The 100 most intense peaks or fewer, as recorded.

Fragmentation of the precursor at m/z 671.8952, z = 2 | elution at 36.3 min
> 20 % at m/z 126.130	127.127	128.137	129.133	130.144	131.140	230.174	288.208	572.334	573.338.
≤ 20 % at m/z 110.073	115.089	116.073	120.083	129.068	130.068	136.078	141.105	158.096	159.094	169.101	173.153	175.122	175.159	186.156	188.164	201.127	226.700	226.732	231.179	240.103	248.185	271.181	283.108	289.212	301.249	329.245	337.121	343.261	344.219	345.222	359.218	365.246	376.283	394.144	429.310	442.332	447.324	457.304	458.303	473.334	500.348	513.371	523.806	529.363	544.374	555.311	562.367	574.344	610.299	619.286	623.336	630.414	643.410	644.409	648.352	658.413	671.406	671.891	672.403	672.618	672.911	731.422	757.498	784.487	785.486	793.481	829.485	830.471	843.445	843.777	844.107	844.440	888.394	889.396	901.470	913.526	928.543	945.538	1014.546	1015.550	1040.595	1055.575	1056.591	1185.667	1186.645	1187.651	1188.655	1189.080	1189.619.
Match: [TMT6plex]-VLSTYFDIR [99%]
PTMs: a TMT 6/10/11-plex tag on the N-terminus; Chemical formula: C60[13C]4H100N13[15N]O17; Intensity explained: 54%
Annotation: tag reporter 126.13, tag reporter 127.13, tag reporter 131.14, tag reporter 130.14, tag reporter 128.14, tag reporter 129.13, y2 288.21, tag ion 230.17, y1 175.12, Y immonium 136.08, b1 329.25, b7 1055.58, F immonium 120.08, a1 301.25, b2 442.33, p++ 671.89, b7 isotope 1056.59, b5 793.48, b4 630.41, y2 isotope 289.21, b3 529.36, y2-NH3 271.18, y8 1014.55, tag ion isotope 231.18, y8 isotope 1015.55, y7 901.47, y1-NH3 158.10

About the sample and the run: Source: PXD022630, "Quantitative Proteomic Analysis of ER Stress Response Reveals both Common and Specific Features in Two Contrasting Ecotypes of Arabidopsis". The sample was prepared from Arabidopsis thaliana. Recorded for this sample: material: whole seedlings. Protein digestion was performed with trypsin. Data were collected with HCD fragmentation on Q Exactive.